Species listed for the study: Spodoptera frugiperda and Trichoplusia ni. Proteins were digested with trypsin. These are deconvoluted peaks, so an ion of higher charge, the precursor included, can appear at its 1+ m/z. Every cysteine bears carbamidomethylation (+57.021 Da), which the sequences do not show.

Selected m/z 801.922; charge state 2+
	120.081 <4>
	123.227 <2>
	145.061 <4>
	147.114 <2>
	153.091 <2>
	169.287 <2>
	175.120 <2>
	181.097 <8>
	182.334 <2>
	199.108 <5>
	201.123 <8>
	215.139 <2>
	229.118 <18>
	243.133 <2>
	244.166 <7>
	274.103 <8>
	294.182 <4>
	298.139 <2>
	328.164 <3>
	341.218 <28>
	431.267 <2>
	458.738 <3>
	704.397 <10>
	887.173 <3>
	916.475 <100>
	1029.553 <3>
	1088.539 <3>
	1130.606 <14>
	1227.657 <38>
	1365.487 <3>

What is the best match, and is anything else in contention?
  VEFPTIPN(+0.98)SLELSR (prob. 0.98)

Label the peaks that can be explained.
y1	175.120
y6	704.397
y8	916.475
y8^2+	458.738
y9	1029.553
y10	1130.606
y11	1227.657
b2	229.118
a2	201.123
internal PT-18	181.097
internal PT	199.108
internal TI	215.139
internal LE	243.133
imm(F)	120.081

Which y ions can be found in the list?
y1, y6, y8, y9, y10 and y11.

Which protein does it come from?
Serine-threonine kinase receptor-associated protein (LOC118264082, A0A2H1VA67, Spodoptera frugiperda), residues 182 to 195 (not unique: other genes encoding it, 1).

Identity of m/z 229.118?
mz=229.118; ion=b2; description=the first 2 residues (VE), charge 1+